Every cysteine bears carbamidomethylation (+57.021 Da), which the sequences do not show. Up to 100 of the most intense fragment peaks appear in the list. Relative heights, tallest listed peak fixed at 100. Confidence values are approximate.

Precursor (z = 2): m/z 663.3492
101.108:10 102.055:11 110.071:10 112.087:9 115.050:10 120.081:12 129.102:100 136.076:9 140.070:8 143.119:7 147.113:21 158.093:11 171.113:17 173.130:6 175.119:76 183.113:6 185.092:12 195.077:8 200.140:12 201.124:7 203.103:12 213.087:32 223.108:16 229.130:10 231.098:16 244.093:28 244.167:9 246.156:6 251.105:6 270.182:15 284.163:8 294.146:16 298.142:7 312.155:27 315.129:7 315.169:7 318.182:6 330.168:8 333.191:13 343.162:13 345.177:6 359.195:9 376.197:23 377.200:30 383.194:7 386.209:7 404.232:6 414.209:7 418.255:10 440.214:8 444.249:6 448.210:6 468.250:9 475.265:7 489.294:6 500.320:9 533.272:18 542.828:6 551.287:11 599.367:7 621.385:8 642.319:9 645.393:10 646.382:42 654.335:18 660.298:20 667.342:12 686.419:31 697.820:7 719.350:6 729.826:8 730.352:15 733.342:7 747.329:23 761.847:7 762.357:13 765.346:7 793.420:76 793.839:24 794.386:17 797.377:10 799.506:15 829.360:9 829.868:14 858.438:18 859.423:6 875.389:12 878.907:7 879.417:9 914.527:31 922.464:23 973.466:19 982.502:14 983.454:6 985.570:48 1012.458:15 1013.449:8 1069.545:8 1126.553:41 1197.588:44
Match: KAGFEPAYSTVR
P(correct): 0.99
PTMs: none
Chemical formula: C60H92N16O18
Error: +4.7 ppm
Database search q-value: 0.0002
Observed mass: 1324.684 Da
Order taken from the database: G3-F4, P6-V11
Matched peaks: 101.108 a(1) | 102.055 imm(E) | 112.087 imm(R-NH3) | 120.081 imm(F) | 136.076 imm(Y) | 158.093 y(1)-NH3 | 175.119 y(1) | 183.113 b(2)-NH3 | 200.140 b(2) | 298.142 internal EPA | 404.232 b(4) | 533.272 b(5) | 654.335 p-H2O^2 | 793.420 y(7) | 922.464 y(8) | 1126.553 y(10) | 1197.588 y(11)
Further peaks fit a co-eluting peptide: ETVAGAGELM[Oxidation]HQSPDDASR/3 at m/z 662.96, with 231.098 b(2) | 330.168 b(3) | 333.191 y(3) | 660.298 y(6) | 747.329 y(7) | 875.389 y(8)

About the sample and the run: Proteins were cut into peptides with trypsin. Spectra were acquired by HCD fragmentation; the instrument was Orbitrap Exploris 480.